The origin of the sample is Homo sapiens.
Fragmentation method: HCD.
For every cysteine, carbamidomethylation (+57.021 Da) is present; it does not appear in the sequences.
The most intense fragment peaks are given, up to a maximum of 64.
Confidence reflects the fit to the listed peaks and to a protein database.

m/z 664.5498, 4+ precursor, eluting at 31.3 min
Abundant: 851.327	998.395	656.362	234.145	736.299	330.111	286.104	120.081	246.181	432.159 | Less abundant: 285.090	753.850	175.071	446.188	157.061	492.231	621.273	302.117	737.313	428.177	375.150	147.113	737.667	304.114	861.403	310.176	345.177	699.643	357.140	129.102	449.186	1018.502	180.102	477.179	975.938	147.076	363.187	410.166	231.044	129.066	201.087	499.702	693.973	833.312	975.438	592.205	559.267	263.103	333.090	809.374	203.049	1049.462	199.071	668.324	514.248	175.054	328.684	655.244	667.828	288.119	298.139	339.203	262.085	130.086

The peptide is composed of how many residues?
25 amino acid residues.

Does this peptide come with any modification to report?
Yes (oxidation on M7).

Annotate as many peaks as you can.
y1 147.113, y2 246.181, y6 656.362, y6(2+) 328.684, y12(2+) 667.828, y14(2+) 753.850, y16(2+) 861.403, y18(2+) 975.438, b2 175.071, b3 304.114, b4 375.150, b5 446.188, b6 559.267, y1-H2O 129.102, y1-NH3 130.086, y15-NH3(2+) 809.374, b2-H2O 157.061, b3-H2O 286.104, b4-H2O 357.140, b5-H2O 428.177, a2 147.076, int. SEA 288.119, immonium F 120.081, y12(2+) isotope 668.324, y18(2+) isotope 975.938

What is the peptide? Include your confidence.
SSEAAIM[+15.9949]NNSQGDGEHFAHPPSEVK [99%]

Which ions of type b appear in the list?
b2, b3, b4, b5 and b6.

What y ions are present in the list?
y1, y2, y6, y12, y14, y16 and y18.

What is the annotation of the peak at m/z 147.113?
It is y1 at m/z 147.113: the last residue (K), charge 1+.

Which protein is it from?
Cilia- and flagella-associated protein 36 (CFAP36, Q96G28), residues 192 to 216.